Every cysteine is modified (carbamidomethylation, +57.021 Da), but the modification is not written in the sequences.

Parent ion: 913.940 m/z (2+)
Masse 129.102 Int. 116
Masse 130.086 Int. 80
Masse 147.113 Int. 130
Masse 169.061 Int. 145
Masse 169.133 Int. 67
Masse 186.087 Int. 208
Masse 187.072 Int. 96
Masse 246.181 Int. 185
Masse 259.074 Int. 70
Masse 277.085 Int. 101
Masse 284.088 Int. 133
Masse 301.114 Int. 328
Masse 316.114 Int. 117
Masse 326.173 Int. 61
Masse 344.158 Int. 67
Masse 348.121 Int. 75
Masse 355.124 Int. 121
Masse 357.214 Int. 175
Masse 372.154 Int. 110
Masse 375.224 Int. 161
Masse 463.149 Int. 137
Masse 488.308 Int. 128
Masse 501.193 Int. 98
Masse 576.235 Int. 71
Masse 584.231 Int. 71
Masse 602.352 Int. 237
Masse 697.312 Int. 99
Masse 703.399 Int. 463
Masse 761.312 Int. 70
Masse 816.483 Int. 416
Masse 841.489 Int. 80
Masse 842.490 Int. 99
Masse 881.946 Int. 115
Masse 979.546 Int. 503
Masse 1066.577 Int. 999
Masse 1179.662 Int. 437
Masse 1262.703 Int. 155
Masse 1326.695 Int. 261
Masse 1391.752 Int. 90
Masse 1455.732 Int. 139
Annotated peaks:
mz,ion
129.10,y1-H2O
130.09,y1-NH3
147.11,y1
169.06,b2-NH3
186.09,b2
187.07,internal DA
246.18,y2
259.07,internal EM[+15.9949]-H2O
277.09,internal EM[+15.9949]
284.09,b3-NH3
301.11,b3
316.11,internal DAE
344.16,a4
348.12,internal AEM[+15.9949]
355.12,b4-NH3
357.21,y3-H2O
372.15,b4
375.22,y3
463.15,internal DAEM[+15.9949]
488.31,y4
501.19,b5
584.23,b6-CH4SO
602.35,y5
697.31,b7-CH4SO
703.40,y6
761.31,b7
816.48,y7
881.95,prec-CH4SO^2+
979.55,y8
1066.58,y9
1179.66,y10
1262.70,y11-CH4SO
1326.70,y11
1455.73,y12
Leading candidate: GQDAEM[+15.9949]LSYLTNLEVK
Probability correct: 90%
Source protein: Testis-specific Y-encoded-like protein 6 (TSPYL6, Q8N831); Location: 268-283

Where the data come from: Species: Homo sapiens. enzyme=trypsin. Fragmentation mode: HCD.